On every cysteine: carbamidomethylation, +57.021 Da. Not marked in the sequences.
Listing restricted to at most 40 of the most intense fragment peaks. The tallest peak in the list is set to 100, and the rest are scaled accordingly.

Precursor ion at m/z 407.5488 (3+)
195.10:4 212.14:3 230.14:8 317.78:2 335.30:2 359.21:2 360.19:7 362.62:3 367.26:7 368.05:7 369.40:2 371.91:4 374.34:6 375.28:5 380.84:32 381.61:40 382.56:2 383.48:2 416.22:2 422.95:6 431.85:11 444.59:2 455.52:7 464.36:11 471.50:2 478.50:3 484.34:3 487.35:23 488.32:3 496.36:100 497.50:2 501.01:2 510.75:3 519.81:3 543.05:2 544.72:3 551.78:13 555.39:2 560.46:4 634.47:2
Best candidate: TQEEVM(ox)ALKR (confident, 99%)
Molecular formula: C50H89N15O18S
Calculated mass: 1219.6231 Da
Precursor mass error: +1.2 ppm
Explained intensity: 50%
Neutral mass: 1219.625 Da
Order not shown by the fragments: L8-R10
Explained peaks:
496.36,y8++
487.35,y4+
551.78,y9-NH3++ or y9-H2O++
431.85,y7++
230.14,b2+
367.26,y6++
560.46,y9++
317.78,y5++
416.22,y3+

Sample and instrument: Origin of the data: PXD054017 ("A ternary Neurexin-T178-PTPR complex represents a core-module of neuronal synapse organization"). Organisms in this study: Mus musculus and Rattus norvegicus. Sample conditions: material: brain membrane fraction; treatment: affinity purification with anti-XKR6; method: Orbitrap Elite, CID top10. Peptides were produced with trypsin as the protease. Fragmentation by CID. MS2 resolution: low (0.5 m/z tolerance).